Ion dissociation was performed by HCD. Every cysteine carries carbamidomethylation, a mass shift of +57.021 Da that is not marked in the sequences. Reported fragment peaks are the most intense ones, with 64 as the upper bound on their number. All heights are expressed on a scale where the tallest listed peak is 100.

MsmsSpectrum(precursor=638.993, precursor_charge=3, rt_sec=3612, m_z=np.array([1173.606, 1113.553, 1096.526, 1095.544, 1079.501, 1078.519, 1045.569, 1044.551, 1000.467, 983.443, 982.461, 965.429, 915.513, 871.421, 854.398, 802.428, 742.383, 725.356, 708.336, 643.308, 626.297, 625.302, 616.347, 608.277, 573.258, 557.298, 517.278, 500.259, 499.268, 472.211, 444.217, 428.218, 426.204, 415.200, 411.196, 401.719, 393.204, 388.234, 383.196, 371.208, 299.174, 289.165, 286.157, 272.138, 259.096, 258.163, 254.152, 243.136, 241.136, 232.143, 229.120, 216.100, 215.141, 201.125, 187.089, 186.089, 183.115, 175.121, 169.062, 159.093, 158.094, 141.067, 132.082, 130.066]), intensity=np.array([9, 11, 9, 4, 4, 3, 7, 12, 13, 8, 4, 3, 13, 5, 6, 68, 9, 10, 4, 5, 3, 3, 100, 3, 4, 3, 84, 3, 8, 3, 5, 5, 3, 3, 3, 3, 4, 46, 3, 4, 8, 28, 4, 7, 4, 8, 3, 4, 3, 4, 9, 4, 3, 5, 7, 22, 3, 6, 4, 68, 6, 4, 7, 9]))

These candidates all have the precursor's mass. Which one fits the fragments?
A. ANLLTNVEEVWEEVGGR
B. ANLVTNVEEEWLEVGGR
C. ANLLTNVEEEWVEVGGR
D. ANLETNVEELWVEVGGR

D, peptide ANLETNVEELWVEVGGR.

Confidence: very strong, 99%
Ions assigned:
* 158.094 = a_2
* 159.093 = Imm-W
* 169.062 = b_2-NH3
* 175.121 = y_1
* 186.089 = b_2
* 201.125 = internal VE-CO
* 215.141 = internal LE-CO
* 216.100 = internal TN
* 229.120 = internal VE
* 232.143 = y_2
* 243.136 = internal LE
* 258.163 = internal WV-CO
* 259.096 = internal EE
* 272.138 = y_3-NH3
* 286.157 = internal WV
* 289.165 = y_3
* 299.174 = b_3
* 371.208 = y_4-NH3
* 388.234 = y_4
* 393.204 = y_7-NH3++
* 401.719 = y_7++
* 415.200 = internal WVE
* 428.218 = b_4
* 444.217 = internal ETNV
* 472.211 = internal NVEE
* 499.268 = y_5-H2O
* 517.278 = y_5
* 616.347 = y_6
* 625.302 = b_6-H2O
* 643.308 = b_6
* 725.356 = b_7-NH3
* 742.383 = b_7
* 802.428 = y_7
* 854.398 = b_8-NH3
* 871.421 = b_8
* 915.513 = y_8
* 982.461 = b_9-H2O
* 983.443 = b_9-NH3
* 1000.467 = b_9
* 1044.551 = y_9
* 1095.544 = b_10-H2O
* 1096.526 = b_10-NH3
* 1113.553 = b_10
* 1173.606 = y_10